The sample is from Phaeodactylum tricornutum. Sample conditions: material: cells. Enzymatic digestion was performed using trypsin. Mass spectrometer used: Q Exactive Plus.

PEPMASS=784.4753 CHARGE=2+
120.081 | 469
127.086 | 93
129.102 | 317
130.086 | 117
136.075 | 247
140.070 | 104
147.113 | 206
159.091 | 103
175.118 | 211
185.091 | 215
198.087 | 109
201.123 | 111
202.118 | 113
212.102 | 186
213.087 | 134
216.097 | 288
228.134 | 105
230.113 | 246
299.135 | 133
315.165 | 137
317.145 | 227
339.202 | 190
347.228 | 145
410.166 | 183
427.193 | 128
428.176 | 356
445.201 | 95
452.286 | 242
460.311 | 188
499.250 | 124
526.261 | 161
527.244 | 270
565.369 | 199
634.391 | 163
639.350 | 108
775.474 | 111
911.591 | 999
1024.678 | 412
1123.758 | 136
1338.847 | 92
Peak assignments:
147.113,y1 +K
347.228,y3 +SI
460.311,y4 +L
911.591,y9
1024.678,y10 +L
1338.847,y13 +SQV
230.113,b2 +QT
317.145,b3 +S
445.201,b4 +Q
129.102,y1-H2O
130.086,y1-NH3
212.102,b2-H2O
213.087,b2-NH3
299.135,b3-H2O
427.193,b4-H2O
428.176,b4-NH3
526.261,b5-H2O
527.244,b5-NH3
639.350,b6-H2O
202.118,a2
775.474,prec-H2O++
198.087,SQ-H2O internal
201.123,LS internal
216.097,SQ internal
228.134,QV internal
315.165,SQV internal
339.202,LPAG internal
452.286,PAGLI internal
565.369,PAGLIL internal
Peptide call: QTSQVLPAGLILSIK, 99%
Modifications: none | Molecular formula: C71H126N18O21 | Calculated monoisotopic mass: 1566.9345 Da | Precursor error: +1.0 ppm | Share of listed intensity explained: 75% | Bond coverage: 8 of 14 | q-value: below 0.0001 | Precursor neutral mass: 1566.936 Da | Residues the ladder does not order: Q1-T2, P7-I11, S13-I14